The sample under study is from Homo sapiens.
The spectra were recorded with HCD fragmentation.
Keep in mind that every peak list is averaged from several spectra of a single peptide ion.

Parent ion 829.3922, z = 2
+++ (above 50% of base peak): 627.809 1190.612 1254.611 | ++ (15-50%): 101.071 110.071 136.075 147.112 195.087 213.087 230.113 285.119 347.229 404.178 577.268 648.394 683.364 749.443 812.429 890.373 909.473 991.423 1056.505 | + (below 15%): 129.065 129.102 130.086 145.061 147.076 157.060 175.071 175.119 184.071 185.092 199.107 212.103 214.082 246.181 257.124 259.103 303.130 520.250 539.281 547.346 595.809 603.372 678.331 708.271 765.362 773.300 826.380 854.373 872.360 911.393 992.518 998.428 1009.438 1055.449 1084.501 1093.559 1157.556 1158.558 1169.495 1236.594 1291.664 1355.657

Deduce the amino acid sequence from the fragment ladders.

Precursor neutral mass is 1656.770 Da (m/z 829.3922, charge state 2+).

Here is the y series, read from the C-terminus and starting from water plus a proton (19.018):
y1 147.112: +128.094 = K
y2 246.181: +99.069 = V
y3 347.229: +101.048 = T
y5 547.346: +200.117 = possibly L/I + S, or T + V (order not shown)
y6 648.394: +101.048 = T
y7 749.443: +101.049 = T
y(n) 909.473: +160.030 = possibly C + G (order not shown)
y(n) 1056.505: +147.032 = M(+15.99)
y(n) 1157.556: +101.051 = T
y(n) 1254.611: +97.055 = P
y(n) 1355.657: +101.046 = T
The last y ion falls 302.12 short of MH+, which corresponds to a gap that this step does not resolve

b-ion ladder, read starting at the N-terminus, from a single proton (1.007):
b2 175.071: +174.064 = possibly A + C, or S + S (order not shown)
b3 303.130: +128.059 = Q
b4 404.178: +101.048 = T

From these steps alone: (174.064 Da)QTPTM(ox)(160.030 Da)TT(200.117 Da)TVK.

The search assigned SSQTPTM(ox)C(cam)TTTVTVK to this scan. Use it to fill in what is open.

SS weighs 174.064, for the gap of 174.064.
C(cam) weighs 160.031, for the gap of 160.030.
TV weighs 200.116, for the gap of 200.117.
The whole peptide comes to 1656.770 Da, against 1656.770 measured.

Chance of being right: 99%
Annotated peaks: Imm-Q (101.071), y1-H2O (129.102), y1-NH3 (130.086), a2 (147.076), y1 (147.112), b2-H2O (157.060), b2 (175.071), internal-TP (199.107), internal-QT-H2O (212.103), internal-QT (230.113), y2 (246.181), b3-H2O (285.119), b3 (303.130), y3 (347.229), b4 (404.178), y5 (547.346), y11-CH4SO++ (595.809), y11++ (627.809), y6 (648.394), y12++ (678.331), internal-PTM(ox)C(cam)TT (708.271), y7 (749.443), y8 (909.473), y9-CH4SO (992.518), y9 (1056.505), y10-CH4SO (1093.559), y10 (1157.556), y10 13C (1158.558), y11-CH4SO (1190.612), y11-H2O (1236.594), y11 (1254.611), y12-CH4SO (1291.664), y12 (1355.657)